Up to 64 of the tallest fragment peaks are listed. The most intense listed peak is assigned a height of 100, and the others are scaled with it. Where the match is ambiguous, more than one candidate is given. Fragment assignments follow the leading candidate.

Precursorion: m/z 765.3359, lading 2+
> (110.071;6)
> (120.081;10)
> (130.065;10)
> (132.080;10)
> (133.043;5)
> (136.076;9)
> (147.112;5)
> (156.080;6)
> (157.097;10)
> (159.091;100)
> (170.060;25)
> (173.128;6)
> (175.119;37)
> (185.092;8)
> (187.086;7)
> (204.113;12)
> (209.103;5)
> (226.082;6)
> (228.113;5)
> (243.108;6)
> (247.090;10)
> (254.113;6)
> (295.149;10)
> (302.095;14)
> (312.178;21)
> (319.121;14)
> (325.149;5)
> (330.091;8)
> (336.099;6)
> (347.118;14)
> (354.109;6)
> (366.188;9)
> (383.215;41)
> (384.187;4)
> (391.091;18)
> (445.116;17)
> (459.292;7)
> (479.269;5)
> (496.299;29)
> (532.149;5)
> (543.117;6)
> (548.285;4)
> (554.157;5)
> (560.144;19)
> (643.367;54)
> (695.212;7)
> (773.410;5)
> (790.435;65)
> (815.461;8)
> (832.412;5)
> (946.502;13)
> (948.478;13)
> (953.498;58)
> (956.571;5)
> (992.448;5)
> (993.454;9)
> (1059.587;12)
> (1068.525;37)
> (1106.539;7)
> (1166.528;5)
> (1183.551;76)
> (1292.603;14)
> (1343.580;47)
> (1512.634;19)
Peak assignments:
159.091,imm W
1183.551,y9+
790.435,y6+
953.498,y7+
643.367,y5+
1343.580,y10+
383.215,y3+
1068.525,y8+
175.119,y1+
496.299,y4+
312.178,y2+
391.091,int C[Carbamidomethyl]DD
319.121,a2+
347.118,b2+
120.081,imm F
295.149,y2-NH3+
366.188,y3-NH3+
136.076,imm Y
110.071,imm H
773.410,y6-NH3+
133.043,imm C(cam)
554.157,int C[Carbamidomethyl]DDY
1166.528,y9-NH3+
209.103,int AH
479.269,y4-NH3+
Assignment: WC[Carbamidomethyl]DDYFFIAHR (prob. 99%)
Modified residues: carbamidomethylation on C2
Elemental formula: C72H92N18O18S
Theoretical neutral mass: 1528.6558 Da
Explained intensity: 66%
Bonds covered: 10 of 10
Order not fixed by the main ion series: none

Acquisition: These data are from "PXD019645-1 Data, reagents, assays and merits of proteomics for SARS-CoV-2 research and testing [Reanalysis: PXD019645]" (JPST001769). The protease used was trypsin. The mass spectrometer used for acquisition was Orbitrap Fusion Lumos.